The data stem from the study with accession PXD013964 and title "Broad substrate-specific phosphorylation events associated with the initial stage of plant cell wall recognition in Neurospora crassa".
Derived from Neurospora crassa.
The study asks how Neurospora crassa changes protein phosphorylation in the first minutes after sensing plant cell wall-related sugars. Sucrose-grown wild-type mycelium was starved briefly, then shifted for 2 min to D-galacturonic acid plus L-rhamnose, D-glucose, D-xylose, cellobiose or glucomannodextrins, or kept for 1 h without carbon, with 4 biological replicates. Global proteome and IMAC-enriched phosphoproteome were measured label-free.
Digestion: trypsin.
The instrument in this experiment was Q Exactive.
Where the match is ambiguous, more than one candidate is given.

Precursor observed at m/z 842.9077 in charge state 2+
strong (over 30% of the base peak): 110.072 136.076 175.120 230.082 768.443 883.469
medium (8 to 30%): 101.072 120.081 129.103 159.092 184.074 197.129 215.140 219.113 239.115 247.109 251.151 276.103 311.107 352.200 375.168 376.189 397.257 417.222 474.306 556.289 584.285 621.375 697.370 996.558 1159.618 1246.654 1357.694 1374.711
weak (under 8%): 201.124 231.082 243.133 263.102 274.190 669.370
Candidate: YM[Oxidation]QSYLDFFTVVR [almost certain, 99%]
Molecular formula: C79H113N17O22S | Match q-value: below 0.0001 | Species: Neurospora crassa | Observed mass: 1683.801 Da | Residues whose order the peaks leave open: Y1-M2, T10-V11
Annotation:
Y immonium	136.076
y_6	768.443
y_1	175.120
y_7	883.469
b_2	311.107
y_8	996.558
F immonium	120.081
y_9	1159.618
y_10	1246.654
b_2-CH4SO	247.109
Q immonium	101.072
y_11	1374.711
y_5	621.375
b_3-CH4SO	375.168
int(M[Oxidation]Q)	276.103
int(LDF)	376.189
y_4	474.306
y_11-NH3	1357.694
int(TV)	201.124
int(DF)	263.102
y_2	274.190